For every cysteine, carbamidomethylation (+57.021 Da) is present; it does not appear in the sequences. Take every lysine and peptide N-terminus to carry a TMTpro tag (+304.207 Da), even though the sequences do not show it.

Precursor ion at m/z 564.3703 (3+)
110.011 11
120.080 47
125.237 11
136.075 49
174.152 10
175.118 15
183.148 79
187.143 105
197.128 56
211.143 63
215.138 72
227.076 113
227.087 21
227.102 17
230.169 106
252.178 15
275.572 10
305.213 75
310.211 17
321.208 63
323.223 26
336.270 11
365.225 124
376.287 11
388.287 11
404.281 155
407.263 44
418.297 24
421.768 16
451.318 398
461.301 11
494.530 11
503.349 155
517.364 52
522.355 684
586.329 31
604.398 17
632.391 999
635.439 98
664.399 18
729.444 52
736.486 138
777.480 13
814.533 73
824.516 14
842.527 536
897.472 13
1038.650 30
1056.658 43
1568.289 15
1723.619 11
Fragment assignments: y1 +K 451.32 | y2 +A 522.36 | y3 +L 635.44 | y4 +T 736.49 | b1 +V 404.28 | b2 +V 503.35 | b3 +E 632.39 | b4 +P 729.44 | b5 +L 842.53 | b7 +IT 1056.66 | b5-18 824.52 | b7-18 1038.65 | a1 376.29 | a3 604.40 | a5 814.53 | int PL-28 183.15 | int IT-28 187.14 | int IT-18 197.13 | int PL 211.14 | int IT 215.14 | int EP 227.10 | intact tag 305.21
Suggested sequence: VVEPLITLAK
Confidence: very strong
Mods: only the fixed ones | Calculated monoisotopic mass: 1690.0890 Da

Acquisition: Proteolysis: trypsin. The experiment used Orbitrap Exploris 480 as its mass spectrometer. Multiply charged fragments may be listed at their singly charged m/z, since the data were charge-deconvoluted.